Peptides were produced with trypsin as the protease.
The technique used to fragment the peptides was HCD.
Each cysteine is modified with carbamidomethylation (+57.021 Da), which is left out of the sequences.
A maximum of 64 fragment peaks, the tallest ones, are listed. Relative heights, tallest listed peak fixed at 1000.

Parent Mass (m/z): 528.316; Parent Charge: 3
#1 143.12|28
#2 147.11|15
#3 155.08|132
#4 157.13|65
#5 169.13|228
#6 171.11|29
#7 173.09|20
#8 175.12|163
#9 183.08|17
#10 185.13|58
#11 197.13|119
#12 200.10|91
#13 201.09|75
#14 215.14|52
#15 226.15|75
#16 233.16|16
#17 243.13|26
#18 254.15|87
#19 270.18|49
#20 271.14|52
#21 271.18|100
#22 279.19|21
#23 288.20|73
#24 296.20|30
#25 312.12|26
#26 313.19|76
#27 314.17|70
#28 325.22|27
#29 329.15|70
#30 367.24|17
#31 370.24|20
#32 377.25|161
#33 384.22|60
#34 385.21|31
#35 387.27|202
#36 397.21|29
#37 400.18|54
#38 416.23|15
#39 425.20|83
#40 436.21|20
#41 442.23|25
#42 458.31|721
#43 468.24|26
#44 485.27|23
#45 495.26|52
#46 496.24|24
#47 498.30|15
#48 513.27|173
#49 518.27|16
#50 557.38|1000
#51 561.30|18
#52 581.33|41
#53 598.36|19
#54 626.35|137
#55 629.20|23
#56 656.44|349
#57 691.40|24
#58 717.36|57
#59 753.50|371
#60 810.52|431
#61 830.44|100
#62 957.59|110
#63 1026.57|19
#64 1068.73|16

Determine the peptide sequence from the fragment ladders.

The precursor sits at m/z 528.316 with charge 3+, so the neutral mass is 1581.926 Da.

From the C-terminus, the y series, with water plus one proton (19.018) as its origin:
y1 175.12: +156.10 = R
y2 288.20: +113.08 = L/I
y3 387.27: +99.07 = V
y4 458.31: +71.04 = A
y5 557.38: +99.07 = V
y6 656.44: +99.06 = V
y7 753.50: +97.06 = P
y8 810.52: +57.02 = G
y9 957.59: +147.07 = F
Interval from the last y ion to the full peptide (MH+): 625.34 = an unassigned stretch

b ions read from the N-terminal end; the starting point is a proton (1.007):
b2 185.13: +184.12 = a mass that would fit A + L/I
b3 313.19: +128.06 = Q
b4 384.22: +71.03 = A
b5 513.27: +129.05 = E
b6 626.35: +113.08 = L/I
b8 830.44: +204.09 = a mass that would fit F + G

So far the sequence reads <gap 184.12>QAELFGPVVAVLR, with masses in place of the unread parts. Any L could be I.

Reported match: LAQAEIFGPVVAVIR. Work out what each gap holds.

LA weighs 184.121, for the gap of 184.12.
The whole peptide comes to 1581.924 Da, against 1581.926 measured.

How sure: 0.99
Peak annotations:
143.12 → VA-28 internal
155.08 → GP internal
157.13 → a2
169.13 → PV-28 internal
171.11 → VA internal
173.09 → AE-28 internal
175.12 → y1
183.08 → AE-18 internal
185.13 → b2
197.13 → PV internal
200.10 → AQ internal
201.09 → AE internal
215.14 → EI-28 internal
243.13 → EI internal
254.15 → GPV internal
270.18 → VVA internal
271.14 → AQA internal
271.18 → y2-17
279.19 → y5^2
288.20 → y2
296.20 → PVV internal
313.19 → b3
314.17 → AEI internal
329.15 → QAE internal
367.24 → PVVA internal
370.24 → y3-17
377.25 → y7^2
384.22 → b4
387.27 → y3
400.18 → AQAE internal
442.23 → QAEI internal
458.31 → y4
485.27 → a5
495.26 → b5-18
496.24 → b5-17
513.27 → b5
557.38 → y5
598.36 → a6
626.35 → b6
656.44 → y6
753.50 → y7
810.52 → y8
830.44 → b8
957.59 → y9